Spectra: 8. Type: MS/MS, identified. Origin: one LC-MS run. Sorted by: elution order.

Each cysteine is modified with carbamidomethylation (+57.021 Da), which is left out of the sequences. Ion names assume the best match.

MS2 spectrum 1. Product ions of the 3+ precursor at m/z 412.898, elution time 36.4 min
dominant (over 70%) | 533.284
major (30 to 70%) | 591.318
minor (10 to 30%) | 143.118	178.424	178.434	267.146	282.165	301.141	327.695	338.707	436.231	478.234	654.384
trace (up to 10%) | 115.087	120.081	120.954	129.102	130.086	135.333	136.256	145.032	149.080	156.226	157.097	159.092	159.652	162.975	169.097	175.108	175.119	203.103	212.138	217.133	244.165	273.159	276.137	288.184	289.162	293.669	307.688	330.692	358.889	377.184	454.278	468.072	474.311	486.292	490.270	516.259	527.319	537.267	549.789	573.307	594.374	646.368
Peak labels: Imm-F 120.081; a2 175.108; y1 175.119; b2 203.103; y4^2+ 267.146; internal-M[+15.9949]K 276.137; y2 289.162; internal-TM[+15.9949]K 377.184; y3 436.231; b4 478.234; internal-TM[+15.9949]KI 490.270; y4-NH3 516.259; b5-CH4SO 527.319; y4 533.284; b5-H2O 573.307; b5 591.318; y5 646.368
Best match: TTM[+15.9949]KIIPFNR
Conf.: almost certain, 99%
Chemical formula: C55H93N15O15S | Explained intensity: 52%

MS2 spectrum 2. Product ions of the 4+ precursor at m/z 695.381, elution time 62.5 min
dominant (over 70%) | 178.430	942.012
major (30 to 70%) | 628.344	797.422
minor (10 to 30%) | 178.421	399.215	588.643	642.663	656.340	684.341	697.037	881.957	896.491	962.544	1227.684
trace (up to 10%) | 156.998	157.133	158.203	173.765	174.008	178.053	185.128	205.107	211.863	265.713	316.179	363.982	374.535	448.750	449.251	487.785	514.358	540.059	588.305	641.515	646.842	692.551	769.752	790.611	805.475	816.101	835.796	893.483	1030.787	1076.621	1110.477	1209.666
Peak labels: b7^2+ 399.215; b8^2+ 448.750; y16^3+ 628.344; y5 656.340; b6 684.341; y20^3+ 769.752; b7 797.422; y15^2+ 893.483; b8 896.491; y16^2+ 942.012
Best match: M[+15.9949]KPVPDLVPGNFKSQLQKVPPEWK
Conf.: highly likely, 90%
Chemical formula: C129H204N32O34S | Explained intensity: 43%

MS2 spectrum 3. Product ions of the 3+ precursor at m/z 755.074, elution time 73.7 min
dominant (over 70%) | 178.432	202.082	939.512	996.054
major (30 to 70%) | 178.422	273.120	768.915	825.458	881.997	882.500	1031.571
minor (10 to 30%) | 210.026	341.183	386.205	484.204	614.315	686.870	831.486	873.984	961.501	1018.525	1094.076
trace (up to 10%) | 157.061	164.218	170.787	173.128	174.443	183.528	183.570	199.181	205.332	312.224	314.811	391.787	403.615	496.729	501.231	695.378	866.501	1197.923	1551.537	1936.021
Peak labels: b2 202.082; b3 273.120; b4 386.205; b5-NH3 484.204; b5 501.231; b6 614.315; y12-NH3^2+ 686.870; y12^2+ 695.378; y13^2+ 768.915; y14^2+ 825.458; y7 831.486; y15^2+ 881.997; y15^2+ isotope 882.500; y16^2+ 939.512; y17^2+ 996.054; y18^2+ 1031.571
Best match: SNALDIIFQTDLTGQKKGWK
Conf.: highly likely, 90%
Chemical formula: C102H163N27O31 | Explained intensity: 63%

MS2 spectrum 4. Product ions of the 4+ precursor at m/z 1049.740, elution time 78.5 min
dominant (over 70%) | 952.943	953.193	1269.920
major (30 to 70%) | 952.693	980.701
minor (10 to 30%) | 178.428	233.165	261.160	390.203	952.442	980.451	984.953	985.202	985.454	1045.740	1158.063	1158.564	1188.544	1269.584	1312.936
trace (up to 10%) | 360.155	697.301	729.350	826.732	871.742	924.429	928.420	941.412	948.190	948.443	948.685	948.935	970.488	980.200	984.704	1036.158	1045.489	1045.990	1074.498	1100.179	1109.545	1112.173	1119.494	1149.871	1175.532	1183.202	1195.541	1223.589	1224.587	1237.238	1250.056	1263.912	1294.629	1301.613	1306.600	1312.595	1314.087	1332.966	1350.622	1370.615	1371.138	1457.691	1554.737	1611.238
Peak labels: a2 233.165; b2 261.160; internal-PFD 360.155; b3 390.203; y6 697.301; y13^2+ 729.350; y8 924.429; b15^2+ 941.412; y32^4+ 952.442; y32^4+ isotope 952.693; y32^4+ 2nd isotope 952.943; y32^4+ 3rd isotope 953.193; y17^2+ 970.488; y33^4+ 984.704; y33^4+ isotope 984.953; y33^4+ 2nd isotope 985.202; y33^4+ 3rd isotope 985.454; p-NH3^4+ 1045.489; p-NH3^4+ isotope 1045.740; p-NH3^4+ 2nd isotope 1045.990; y10 1109.545; y28^3+ 1112.173; y29^3+ 1149.871; y20^2+ 1158.063; y20^2+ isotope 1158.564; y11 1223.589; y11 isotope 1224.587; y31^3+ 1237.238; y32^3+ 1269.584; y32^3+ isotope 1269.920; y12 1294.629; y22^2+ 1306.600; y33^3+ 1312.595; y33^3+ isotope 1312.936; b34^3+ 1350.622; y13 1457.691
Best match: FLEPFDIDDHQQVHCPYDQLQIYANGKNIGEFCGK
Conf.: highly likely, 90%
Chemical formula: C187H271N49O58S2 | Explained intensity: 77%

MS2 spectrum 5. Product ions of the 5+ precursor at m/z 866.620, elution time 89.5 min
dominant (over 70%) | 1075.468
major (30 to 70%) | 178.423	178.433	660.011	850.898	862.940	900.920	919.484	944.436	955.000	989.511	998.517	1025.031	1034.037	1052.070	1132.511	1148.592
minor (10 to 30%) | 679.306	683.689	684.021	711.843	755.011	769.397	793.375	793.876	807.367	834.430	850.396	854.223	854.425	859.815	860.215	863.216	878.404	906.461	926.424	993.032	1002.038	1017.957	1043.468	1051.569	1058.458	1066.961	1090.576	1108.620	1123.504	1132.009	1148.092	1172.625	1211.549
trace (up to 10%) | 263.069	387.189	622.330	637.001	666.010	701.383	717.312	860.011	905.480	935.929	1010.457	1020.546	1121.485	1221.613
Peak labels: internal-DM[+15.9949] 263.069; internal-SAID 387.189; y5 622.330; b18^3+ 637.001; b19^3+ 666.010; y12^2+ 711.843; y18^3+ 717.312; y19^3+ 755.011; y6 769.397; y13^2+ 793.375; y13^2+ isotope 793.876; b15^2+ 834.430; y14^2+ 850.396; y14^2+ isotope 850.898; b16-NH3^2+ 854.425; b16^2+ 862.940; p-NH3^5+ 863.216; y15^2+ 900.920; y7 906.461; b17^2+ 919.484; y16-NH3^2+ 935.929; y16^2+ 944.436; b18^2+ 955.000; b19-H2O^2+ 989.511; b19^2+ 998.517; y17^2+ 1017.957; b20-H2O^2+ 1025.031; b20^2+ 1034.037; y18-CH4SO^2+ 1043.468; y18-NH3^2+ 1066.961; y18^2+ 1075.468; b21^2+ 1090.576; y19-NH3^2+ 1123.504; y19^2+ 1132.009; y19^2+ isotope 1132.511; b22^2+ 1148.092; b22^2+ isotope 1148.592; y10 1221.613
Best match: VQGVEFSHRLNTDIAGLASAIDM[+15.9949]STNYNSDSLHFSNVFR
Conf.: highly likely, 90%
Chemical formula: C187H286N54O63S | Explained intensity: 73%

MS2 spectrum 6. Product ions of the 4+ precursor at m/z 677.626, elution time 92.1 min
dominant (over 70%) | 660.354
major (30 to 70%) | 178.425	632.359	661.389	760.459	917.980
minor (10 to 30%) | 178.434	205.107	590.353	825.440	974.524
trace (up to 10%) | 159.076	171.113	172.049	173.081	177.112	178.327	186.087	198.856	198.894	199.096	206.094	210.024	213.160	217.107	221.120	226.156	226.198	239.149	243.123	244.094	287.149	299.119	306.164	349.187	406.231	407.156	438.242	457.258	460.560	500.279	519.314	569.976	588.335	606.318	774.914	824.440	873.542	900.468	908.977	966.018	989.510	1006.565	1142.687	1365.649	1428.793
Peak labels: a2 159.076; b3 244.094; y4 406.231; b4 407.156; y5 519.314; y6 590.353; y7 661.389; y8 760.459; b15^2+ 774.914; b16^2+ 825.440; y9 873.542; b18-H2O^2+ 908.977; b18^2+ 917.980; b19^2+ 974.524; b9 989.510
Best match: DAGYPKPIFKGFGGLTGQIVAALSTAK
Conf.: highly likely, 90%
Chemical formula: C126H199N31O35 | Explained intensity: 37%

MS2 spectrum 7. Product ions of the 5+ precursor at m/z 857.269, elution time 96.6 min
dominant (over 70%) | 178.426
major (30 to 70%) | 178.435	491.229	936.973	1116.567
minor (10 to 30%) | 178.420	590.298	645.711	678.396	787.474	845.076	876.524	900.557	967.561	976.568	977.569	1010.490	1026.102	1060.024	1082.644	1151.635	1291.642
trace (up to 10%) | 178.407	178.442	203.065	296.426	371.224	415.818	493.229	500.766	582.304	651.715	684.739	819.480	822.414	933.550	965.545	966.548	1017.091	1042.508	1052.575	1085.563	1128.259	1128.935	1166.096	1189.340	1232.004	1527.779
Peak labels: y4 491.229; internal-PTFHV 582.304; y5 590.298; b7 787.474; b15^2+ 819.480; b8 900.557; y16^2+ 936.973; b18-H2O^2+ 967.561; b18^2+ 976.568; y17^2+ 1010.490; b19-H2O^2+ 1017.091; b19^2+ 1026.102; y18^2+ 1060.024; b20^2+ 1082.644; y19^2+ 1116.567; y30^3+ 1128.259; y20^2+ 1166.096; y11 1291.642; y13 1527.779
Best match: VLADKFIIPGLKLNDLNSVLVM[+15.9949]PTFHVPFTDLQVPSCK
Conf.: highly likely, 90%
Chemical formula: C198H317N47O54S2 | Explained intensity: 50%

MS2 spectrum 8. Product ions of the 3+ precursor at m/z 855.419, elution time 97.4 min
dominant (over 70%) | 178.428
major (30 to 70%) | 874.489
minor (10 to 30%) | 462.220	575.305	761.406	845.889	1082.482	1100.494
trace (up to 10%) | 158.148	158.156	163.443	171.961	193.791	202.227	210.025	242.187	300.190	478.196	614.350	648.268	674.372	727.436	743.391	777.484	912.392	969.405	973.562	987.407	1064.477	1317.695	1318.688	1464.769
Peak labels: internal-LK 242.187; internal-VLS 300.190; y4 462.220; b5 478.196; y5 575.305; b7-H2O 648.268; y6 674.372; y7-H2O 743.391; y7 761.406; y8 874.489; b10-H2O 969.405; y9 973.562; b10 987.407; b11-H2O 1082.482; b11 1100.494; y12 1317.695; y12 isotope 1318.688; y13 1464.769
Best match: STAAM[+15.9949]STYTGIFTDQVLSVLKGEE
Conf.: highly likely, 90%
Chemical formula: C111H178N26O41S | Explained intensity: 57%

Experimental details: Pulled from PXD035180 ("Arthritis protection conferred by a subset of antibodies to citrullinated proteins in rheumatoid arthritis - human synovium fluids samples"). Sample from Homo sapiens. Synovial fluid from rheumatoid arthritis patients was subjected to immunoprecipitation with monoclonal anti-citrullinated protein antibodies (E4, L2, and the non-citrulline-binding mutant E4m) to identify captured proteins. Immunoprecipitated proteins in 2 M urea, reduced with DTT, alkylated with iodoacetamide, digested with LysC then trypsin, C18 desalted. Label-free nanoLC 80 min gradient on Orbitrap Fusion Lumos. Experimental condition: material: synovial fluid, immunoprecipitated; clinical group: rheumatoid arthritis. Digestion was done with trypsin. Spectra were acquired by HCD fragmentation; the instrument was Orbitrap Fusion Lumos.